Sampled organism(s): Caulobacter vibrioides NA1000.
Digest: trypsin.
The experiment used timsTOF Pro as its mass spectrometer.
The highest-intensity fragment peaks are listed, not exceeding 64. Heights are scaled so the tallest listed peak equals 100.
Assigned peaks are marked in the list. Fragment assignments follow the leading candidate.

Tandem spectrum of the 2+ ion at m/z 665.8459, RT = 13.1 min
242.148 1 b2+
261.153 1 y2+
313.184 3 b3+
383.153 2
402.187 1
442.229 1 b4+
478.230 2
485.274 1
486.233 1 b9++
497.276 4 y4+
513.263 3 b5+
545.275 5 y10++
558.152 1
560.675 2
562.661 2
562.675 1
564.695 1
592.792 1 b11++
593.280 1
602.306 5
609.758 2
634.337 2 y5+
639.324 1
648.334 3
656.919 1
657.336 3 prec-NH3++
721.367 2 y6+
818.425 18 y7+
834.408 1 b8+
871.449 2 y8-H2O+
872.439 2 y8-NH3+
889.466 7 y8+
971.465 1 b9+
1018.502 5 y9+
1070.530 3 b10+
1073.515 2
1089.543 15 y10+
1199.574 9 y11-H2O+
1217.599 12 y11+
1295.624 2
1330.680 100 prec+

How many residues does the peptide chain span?
Residues: 12.

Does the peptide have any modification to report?
No modifications to list.

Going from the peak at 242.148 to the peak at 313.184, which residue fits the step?
It works out to 71.036, which fits alanine (A) (residue mass 71.037).

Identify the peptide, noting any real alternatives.
IQAEAPSHHVNK (secure, 99%)

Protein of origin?
Uncharacterized protein (CCNA_00111, A0A0H3C3T1), residues 227 to 238.

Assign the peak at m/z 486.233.
Ion: b9++. m/z: 486.233. Corresponds to the first 9 residues (IQAEAPSHH), charge 2+.

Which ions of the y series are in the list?
y2, y4, y5, y6, y7, y8, y9, y10 and y11.